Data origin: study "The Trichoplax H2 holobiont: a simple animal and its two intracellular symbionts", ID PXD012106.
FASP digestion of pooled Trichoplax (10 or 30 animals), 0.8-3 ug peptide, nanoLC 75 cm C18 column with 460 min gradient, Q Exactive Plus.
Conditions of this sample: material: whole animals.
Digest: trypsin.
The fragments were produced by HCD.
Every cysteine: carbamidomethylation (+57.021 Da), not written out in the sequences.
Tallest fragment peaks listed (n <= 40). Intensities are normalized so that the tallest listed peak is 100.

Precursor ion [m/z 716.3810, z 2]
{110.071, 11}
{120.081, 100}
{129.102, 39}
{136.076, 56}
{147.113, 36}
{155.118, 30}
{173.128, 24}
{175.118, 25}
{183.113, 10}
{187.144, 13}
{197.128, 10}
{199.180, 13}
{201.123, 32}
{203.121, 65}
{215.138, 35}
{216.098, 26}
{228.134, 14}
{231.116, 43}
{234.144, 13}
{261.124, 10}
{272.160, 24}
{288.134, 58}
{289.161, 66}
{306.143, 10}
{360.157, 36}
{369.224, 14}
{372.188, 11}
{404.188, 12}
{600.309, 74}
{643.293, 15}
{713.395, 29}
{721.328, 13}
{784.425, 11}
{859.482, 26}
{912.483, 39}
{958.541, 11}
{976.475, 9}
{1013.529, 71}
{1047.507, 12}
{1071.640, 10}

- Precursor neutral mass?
  (m/z − 1.00728) × 2 = 1430.747 Da.

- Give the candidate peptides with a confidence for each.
  ASFITGAALPVDGGR (99%)

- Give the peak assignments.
  175.118 → y1
289.161 → y3
404.188 → y4
600.309 → y6
713.395 → y7
784.425 → y8
912.483 → y10
1013.529 → y11
306.143 → b3
288.134 → b3-H2O
187.144 → int. IT-CO
197.128 → int. PV
215.138 → int. IT
272.160 → int. ITG
120.081 → immonium F

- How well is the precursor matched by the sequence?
  Computed m/z 716.3832, giving -3.0 ppm error.

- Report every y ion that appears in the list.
  y1, y3, y4, y6, y7, y8, y10 and y11.